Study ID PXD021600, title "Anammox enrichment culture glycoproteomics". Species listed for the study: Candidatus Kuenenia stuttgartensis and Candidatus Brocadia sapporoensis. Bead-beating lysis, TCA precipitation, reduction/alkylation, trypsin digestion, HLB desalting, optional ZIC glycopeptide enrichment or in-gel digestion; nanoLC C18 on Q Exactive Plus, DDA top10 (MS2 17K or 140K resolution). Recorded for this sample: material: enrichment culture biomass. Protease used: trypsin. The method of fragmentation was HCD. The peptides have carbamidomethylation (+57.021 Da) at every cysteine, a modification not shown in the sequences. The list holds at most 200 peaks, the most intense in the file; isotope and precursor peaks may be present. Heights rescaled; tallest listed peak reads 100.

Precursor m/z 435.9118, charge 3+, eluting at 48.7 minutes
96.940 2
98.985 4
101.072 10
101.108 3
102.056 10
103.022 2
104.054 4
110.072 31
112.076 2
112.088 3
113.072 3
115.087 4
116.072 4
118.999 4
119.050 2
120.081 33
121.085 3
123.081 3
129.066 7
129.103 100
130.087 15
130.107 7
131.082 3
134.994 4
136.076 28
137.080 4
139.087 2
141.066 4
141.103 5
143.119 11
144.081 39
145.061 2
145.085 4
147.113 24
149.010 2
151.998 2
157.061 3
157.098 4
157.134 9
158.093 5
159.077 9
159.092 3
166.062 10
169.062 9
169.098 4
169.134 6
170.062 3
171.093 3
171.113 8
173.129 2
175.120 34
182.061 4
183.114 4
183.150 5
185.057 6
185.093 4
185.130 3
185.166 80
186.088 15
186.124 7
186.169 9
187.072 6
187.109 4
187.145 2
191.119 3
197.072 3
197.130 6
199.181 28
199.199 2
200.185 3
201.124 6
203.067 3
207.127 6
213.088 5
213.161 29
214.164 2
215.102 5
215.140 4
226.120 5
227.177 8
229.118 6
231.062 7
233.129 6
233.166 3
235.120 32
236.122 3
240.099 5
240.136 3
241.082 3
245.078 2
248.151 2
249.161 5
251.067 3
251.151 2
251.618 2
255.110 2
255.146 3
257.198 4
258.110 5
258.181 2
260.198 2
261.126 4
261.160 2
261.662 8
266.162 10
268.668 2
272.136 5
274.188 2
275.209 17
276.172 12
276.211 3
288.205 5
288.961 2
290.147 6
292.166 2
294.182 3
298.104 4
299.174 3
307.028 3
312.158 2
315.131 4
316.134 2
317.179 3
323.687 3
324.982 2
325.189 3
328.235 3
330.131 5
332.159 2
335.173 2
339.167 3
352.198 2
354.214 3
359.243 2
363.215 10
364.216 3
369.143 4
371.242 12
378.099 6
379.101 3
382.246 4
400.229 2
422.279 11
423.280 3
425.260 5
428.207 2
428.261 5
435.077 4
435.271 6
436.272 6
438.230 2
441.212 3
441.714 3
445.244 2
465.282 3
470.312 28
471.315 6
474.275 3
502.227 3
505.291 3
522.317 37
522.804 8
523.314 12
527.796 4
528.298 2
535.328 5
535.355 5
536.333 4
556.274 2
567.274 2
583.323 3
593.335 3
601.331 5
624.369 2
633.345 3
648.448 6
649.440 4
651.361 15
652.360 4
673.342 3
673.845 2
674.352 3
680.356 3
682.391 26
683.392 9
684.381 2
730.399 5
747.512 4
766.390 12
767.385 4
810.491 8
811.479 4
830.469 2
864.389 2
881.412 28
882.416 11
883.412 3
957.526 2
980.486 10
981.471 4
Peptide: VLIVDDEPHIR
Match probability: 0.99
Modified residues: none | Monoisotopic mass: 1304.7089 Da | Explained intensity: 25% | Bonds covered: 9 of 10 | Source protein: Response regulatory domain-containing protein (KsCSTR_42160, Q1PXG1) | Protein's organism: Kuenenia stuttgartiensis | Precursor neutral mass: 1304.714 Da
Fragment assignments: 185.166 = a(2), 522.317 = y(4), 175.120 = y(1), 110.072 = imm H, 213.161 = b(2), 881.412 = y(7), 651.361 = y(5), 766.390 = y(6), 882.416 = y(7) iso1, 102.056 = imm E, 980.486 = y(8), 186.169 = a(2) iso1, 261.662 = y(4)^2, 158.093 = y(1)-NH3, 288.205 = y(2), 330.131 = internal VDD, 425.260 = y(3), 652.360 = y(5) iso1, 112.088 = imm R-NH3, 633.345 = y(5)-H2O, 441.714 = y(7)^2 iso1, 317.179 = y(5)-H2O^2, 883.412 = y(7) iso2, 441.212 = y(7)^2, 505.291 = y(4)-NH3, 214.164 = b(2) iso1, 864.389 = y(7)-NH3